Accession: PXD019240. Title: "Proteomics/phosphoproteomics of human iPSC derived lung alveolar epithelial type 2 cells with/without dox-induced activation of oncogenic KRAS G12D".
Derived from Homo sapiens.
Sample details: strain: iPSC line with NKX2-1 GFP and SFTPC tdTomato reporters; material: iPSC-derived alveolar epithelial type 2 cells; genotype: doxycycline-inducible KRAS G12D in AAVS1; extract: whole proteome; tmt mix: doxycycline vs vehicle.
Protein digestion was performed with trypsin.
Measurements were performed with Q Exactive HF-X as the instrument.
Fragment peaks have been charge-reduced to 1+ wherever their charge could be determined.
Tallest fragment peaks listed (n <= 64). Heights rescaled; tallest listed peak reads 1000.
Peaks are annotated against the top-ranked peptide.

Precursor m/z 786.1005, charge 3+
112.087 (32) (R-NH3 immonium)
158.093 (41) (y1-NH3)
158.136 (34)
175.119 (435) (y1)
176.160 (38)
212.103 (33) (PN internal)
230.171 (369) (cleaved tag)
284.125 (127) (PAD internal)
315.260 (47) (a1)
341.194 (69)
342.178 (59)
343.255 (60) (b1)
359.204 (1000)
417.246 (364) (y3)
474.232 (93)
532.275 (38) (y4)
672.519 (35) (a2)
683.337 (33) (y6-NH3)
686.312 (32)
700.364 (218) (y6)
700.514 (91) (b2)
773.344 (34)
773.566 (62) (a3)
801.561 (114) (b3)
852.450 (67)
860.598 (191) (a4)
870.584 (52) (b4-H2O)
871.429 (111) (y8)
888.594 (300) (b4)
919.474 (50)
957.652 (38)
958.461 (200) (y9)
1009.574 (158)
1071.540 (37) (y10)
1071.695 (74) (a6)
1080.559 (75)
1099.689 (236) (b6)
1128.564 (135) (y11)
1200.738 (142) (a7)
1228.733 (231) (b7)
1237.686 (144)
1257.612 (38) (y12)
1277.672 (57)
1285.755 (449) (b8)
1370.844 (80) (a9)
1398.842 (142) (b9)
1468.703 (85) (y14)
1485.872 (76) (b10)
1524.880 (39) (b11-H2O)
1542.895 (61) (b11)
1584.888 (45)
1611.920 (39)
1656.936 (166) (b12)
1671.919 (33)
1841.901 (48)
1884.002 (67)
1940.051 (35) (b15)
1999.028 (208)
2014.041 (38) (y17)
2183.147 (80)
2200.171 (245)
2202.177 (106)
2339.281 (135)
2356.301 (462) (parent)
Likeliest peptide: [+229.1629]-LK[+229.1629]TSPNEGLSGNPADLER
Confidence: 99%
Monoisotopic mass: 2355.2800 Da; Precursor error: -0.1 ppm; Share of listed intensity explained: 65%; Backbone bonds with an ion: 14 of 17; Precursor neutral mass: 2355.280 Da; Order not fixed by the main ion series: P5-N6, P13-A14, L16-E17